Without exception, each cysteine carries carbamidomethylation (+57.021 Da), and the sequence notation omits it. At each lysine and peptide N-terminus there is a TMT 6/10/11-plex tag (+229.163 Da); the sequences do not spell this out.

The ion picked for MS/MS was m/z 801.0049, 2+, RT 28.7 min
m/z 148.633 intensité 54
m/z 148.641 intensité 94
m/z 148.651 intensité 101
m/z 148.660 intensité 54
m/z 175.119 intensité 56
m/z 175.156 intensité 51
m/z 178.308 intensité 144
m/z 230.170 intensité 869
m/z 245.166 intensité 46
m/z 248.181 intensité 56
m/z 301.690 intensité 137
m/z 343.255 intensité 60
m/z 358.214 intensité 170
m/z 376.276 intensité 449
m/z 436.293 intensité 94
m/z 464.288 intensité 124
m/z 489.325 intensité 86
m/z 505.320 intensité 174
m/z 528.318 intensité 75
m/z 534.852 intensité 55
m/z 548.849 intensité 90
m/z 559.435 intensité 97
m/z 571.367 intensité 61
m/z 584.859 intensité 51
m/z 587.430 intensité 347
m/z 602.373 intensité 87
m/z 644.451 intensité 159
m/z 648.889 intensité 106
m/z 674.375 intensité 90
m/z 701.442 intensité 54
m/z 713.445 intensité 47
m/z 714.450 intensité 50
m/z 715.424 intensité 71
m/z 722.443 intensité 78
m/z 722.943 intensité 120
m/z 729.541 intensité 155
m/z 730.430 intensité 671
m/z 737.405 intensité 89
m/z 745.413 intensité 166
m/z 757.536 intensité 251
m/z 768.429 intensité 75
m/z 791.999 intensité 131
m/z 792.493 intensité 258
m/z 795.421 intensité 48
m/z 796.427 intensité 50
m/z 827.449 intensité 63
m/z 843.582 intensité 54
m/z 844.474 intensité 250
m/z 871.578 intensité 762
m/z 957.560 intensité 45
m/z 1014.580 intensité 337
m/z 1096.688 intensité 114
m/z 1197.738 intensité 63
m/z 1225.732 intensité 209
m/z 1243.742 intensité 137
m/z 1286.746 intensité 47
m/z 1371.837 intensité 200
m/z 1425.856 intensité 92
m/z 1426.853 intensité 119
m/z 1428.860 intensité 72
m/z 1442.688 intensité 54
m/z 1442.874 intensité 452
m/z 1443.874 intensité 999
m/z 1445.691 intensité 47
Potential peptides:
  KGINPQEK (prob. 0.99)
Molecular formula: C63[13C]12H128N15[15N]3O19 | Theoretical neutral mass: 1599.9917 Da | Precursor mass error: +2.2 ppm
Fragment annotation: {"230.170": "intact tag", "871.578": "b4", "730.430": "y4", "376.276": "y1", "587.430": "b1", "1014.580": "y7", "792.493": "prec-NH3(2+)", "757.536": "b3", "844.474": "y5", "1225.732": "b7", "505.320": "y2", "644.451": "b2", "729.541": "a3", "791.999": "prec-H2O(2+)", "1096.688": "b6", "559.435": "a1", "436.293": "b4(2+)", "548.849": "b6(2+)", "1197.738": "a7", "827.449": "y5-NH3", "843.582": "a4", "957.560": "y6"}

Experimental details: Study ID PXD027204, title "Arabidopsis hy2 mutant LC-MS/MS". The sample was taken from Arabidopsis thaliana. Recorded for this sample: strain: Col-4; material: seedlings; genotype: wild type; medium: half-strength Murashige and Skoog, 1% sucrose, agar; fraction: 5. Proteins were proteolysed with trypsin. Spectra from Orbitrap Fusion Lumos, fragmentation method HCD.